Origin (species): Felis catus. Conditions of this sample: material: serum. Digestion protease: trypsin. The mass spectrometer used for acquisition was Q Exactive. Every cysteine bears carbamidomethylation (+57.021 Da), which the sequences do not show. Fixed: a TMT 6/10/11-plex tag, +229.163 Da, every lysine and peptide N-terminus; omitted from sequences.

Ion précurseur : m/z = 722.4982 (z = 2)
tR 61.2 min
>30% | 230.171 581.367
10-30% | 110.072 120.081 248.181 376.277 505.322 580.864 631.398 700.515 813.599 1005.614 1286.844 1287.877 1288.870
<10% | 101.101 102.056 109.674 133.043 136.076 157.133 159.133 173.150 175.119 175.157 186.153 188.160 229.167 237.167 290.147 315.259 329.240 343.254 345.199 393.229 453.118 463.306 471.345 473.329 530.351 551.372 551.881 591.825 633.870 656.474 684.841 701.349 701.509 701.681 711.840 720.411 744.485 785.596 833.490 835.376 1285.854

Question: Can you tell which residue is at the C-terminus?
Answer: K, that is, lysine.

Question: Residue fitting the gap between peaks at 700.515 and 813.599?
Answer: The gap comes to 113.084. The residue that fits is leucine or isoleucine (L/I), residue mass 113.084.

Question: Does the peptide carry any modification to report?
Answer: No, none to report.

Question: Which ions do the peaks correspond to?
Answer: 376.277 (y1 +K); 463.306 (y2 +S); 631.398 (y4 +PA); 744.485 (y5 +I); 551.372 (y6²⁺ +K); 343.254 (b1 +I); 700.515 (b2 +K); 813.599 (b3 +I); 315.259 (a1); 785.596 (a3); 230.171 (whole tag)

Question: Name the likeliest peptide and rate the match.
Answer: IKIPASK (confidence 95%)